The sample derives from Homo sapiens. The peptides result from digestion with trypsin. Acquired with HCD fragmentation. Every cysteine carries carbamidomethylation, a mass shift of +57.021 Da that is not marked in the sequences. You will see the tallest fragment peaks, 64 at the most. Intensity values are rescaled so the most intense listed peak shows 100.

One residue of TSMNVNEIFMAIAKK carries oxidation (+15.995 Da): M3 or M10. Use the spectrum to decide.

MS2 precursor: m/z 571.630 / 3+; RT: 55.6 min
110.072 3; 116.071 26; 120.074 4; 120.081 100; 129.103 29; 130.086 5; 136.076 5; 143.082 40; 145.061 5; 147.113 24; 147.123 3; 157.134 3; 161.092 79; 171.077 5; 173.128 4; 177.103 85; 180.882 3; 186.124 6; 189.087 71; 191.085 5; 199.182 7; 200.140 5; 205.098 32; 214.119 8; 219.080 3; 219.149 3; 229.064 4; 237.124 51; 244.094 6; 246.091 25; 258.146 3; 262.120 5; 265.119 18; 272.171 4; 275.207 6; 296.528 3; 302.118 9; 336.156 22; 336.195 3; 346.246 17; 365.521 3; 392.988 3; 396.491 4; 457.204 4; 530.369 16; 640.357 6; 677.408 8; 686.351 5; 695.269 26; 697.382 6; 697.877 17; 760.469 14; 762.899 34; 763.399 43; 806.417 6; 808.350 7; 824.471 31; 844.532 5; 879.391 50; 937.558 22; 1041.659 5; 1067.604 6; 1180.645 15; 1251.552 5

The site is M10, and the peptide is written TSMNVNEIFM(ox)AIAKK. The ion evidence from y7 at 824.471, y8 at 937.558 and y10 at 1180.645 matches a modified M10 and not a modification on M3.

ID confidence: 99%
Identified fragments: 120.08 is F immonium, 129.10 is y1-H2O, 130.09 is y1-NH3, 147.11 is y1, 161.09 is a2, 171.08 is b2-H2O, 186.12 is int(NV-CO), 189.09 is b2, 191.09 is int(SM-CO), 200.14 is int(AK), 214.12 is int(NV), 219.08 is int(SM), 244.09 is int(NE), 246.09 is int(MN), 275.21 is y2, 302.12 is b3-H2O, 346.25 is y3, 457.20 is int(NVNE), 530.37 is y5, 640.36 is y11++, 677.41 is y6, 697.38 is y12++, 760.47 is y7-CH4SO, 762.90 is y13++, 763.40 is y13++ isotope, 806.42 is y14++, 824.47 is y7, 937.56 is y8, 1180.65 is y10